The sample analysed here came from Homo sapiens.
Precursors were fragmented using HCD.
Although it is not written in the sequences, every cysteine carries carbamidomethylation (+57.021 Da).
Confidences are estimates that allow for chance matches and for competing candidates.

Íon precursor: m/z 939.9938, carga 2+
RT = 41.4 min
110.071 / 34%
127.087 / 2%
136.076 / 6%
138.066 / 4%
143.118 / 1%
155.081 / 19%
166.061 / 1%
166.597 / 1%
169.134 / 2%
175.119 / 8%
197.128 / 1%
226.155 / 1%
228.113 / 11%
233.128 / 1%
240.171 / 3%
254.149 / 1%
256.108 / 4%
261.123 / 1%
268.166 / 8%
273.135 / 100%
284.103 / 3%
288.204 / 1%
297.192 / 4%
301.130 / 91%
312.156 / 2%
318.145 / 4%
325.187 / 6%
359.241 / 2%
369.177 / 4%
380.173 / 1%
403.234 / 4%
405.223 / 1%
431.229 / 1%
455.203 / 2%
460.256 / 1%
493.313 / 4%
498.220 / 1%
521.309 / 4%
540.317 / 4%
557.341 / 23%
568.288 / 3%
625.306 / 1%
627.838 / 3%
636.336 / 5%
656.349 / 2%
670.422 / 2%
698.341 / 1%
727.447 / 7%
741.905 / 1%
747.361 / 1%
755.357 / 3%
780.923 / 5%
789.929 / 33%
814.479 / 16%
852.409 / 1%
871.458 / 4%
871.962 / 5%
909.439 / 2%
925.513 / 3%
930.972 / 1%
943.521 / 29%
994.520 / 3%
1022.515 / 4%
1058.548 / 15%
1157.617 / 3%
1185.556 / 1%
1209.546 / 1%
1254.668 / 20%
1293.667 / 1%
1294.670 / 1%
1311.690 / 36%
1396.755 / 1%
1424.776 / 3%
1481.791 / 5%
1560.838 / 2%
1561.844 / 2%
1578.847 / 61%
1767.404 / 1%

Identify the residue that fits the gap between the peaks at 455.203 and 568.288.
It works out to 113.085, which fits leucine or isoleucine (L/I) (residue mass 113.084).

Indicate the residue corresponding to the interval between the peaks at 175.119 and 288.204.
Between the peaks lies a gap of 113.085, matching leucine or isoleucine (L/I), for which the residue mass is 113.084.

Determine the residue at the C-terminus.
It is arginine (R).

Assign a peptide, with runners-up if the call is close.
HYPGIGPVDESGIPTAIR
Posterior probability: 99%
Lower-ranked matches: none

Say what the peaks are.
273.135 a2, 301.130 b2, 1578.847 y16, 1311.690 y13, 110.071 imm H, 789.929 y16++, 943.521 y9, 557.341 y5, 1254.668 y12, 155.081 internal-PG, 814.479 y8, 1058.548 y10, 175.119 y1, 268.166 internal-PGI, 727.447 y7, 136.076 imm Y, 325.187 internal-PGIG, 871.962 y17++ M+1, 1481.791 y15, 780.923 y16-H2O++, 871.458 y17++, 318.145 internal-YPG, 540.317 y5-NH3, 369.177 internal-GPVD, 521.309 internal-PGIGPV, 568.288 b5, 627.838 y12++, 1424.776 y14, 1157.617 y11, 925.513 y9-H2O, 670.422 y6, 656.349 y13++, 1561.844 y16-H2O M+1, 312.156 internal-PVD, 127.087 internal-PG-CO, 455.203 b4, 1560.838 y16-H2O, 359.241 y3, 169.134 internal-PV-CO, 625.306 b6, 254.149 internal-GPV, 1294.670 y13-NH3, 380.173 b3-H2O, 197.128 internal-PV, 261.123 internal-YP, 233.128 internal-YP-CO, 431.229 internal-YPGI, 288.204 y2, 1209.546 b12

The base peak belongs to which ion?
What appears at m/z 273.135 is a2, namely the first 2 residues (HY), charge 1+, minus CO.

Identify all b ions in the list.
b2, b4, b5, b6 and b12.